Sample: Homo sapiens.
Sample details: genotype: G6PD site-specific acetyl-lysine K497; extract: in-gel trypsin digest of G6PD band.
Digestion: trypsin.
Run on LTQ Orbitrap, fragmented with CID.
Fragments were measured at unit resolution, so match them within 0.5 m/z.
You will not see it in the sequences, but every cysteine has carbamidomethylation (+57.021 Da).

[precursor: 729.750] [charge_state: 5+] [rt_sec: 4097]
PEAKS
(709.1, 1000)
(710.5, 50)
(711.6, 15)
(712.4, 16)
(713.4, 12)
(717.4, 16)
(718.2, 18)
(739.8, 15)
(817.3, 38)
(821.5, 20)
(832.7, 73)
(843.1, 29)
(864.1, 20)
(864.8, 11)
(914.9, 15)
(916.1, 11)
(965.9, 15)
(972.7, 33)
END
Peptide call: none found
Neutral mass: 3643.714 Da